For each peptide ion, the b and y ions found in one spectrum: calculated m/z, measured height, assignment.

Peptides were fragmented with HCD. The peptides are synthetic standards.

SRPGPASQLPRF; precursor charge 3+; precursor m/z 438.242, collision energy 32
166.086	120	y1
210.124	100	y3++
244.140	150	b2
248.137	180	b5++
283.656	220	b6++
322.187	80	y2
327.172	130	b7++
341.193	10	b3
391.201	30	b8++
398.215	539	b4
419.240	999	y3
447.743	20	b9++
532.324	500	y4
535.293	10	y10++
566.305	350	b6
653.337	100	b7
660.383	200	y5
747.415	190	y6
781.395	240	b8
818.452	50	y7

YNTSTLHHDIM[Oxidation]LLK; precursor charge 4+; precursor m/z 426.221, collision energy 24
147.113	485	y1
187.144	86	y3++
260.197	228	y2
278.114	300	b2
317.204	86	y5++
357.161	71	b9+++
373.281	200	y3
412.897	71	y10+++
441.908	86	y11+++
443.247	328	y7++
475.590	314	y12+++
477.725	57	b8++
511.776	485	y8++
513.605	57	y13+++
520.316	314	y4
535.239	214	b9++
568.318	214	y9++
591.781	114	b10++
618.842	614	y10++
662.358	999	y11++
665.298	71	b11++
712.882	143	y12++
721.840	43	b12++
748.427	114	y6
885.486	143	y7

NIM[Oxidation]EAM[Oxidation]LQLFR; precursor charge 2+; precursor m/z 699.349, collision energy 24
175.119	210	y1
228.134	380	b2
322.187	340	y2
375.170	350	b3
435.271	360	y3
504.212	150	b4
563.330	290	y4
575.249	130	b5
585.786	999	y9++
642.328	250	y10++
676.414	230	y5
722.285	110	b6
823.449	320	y6
835.369	100	b7
894.487	400	y7
963.427	90	b8
1023.529	509	y8
1076.511	70	b9
1170.565	739	y9
1223.580	40	b10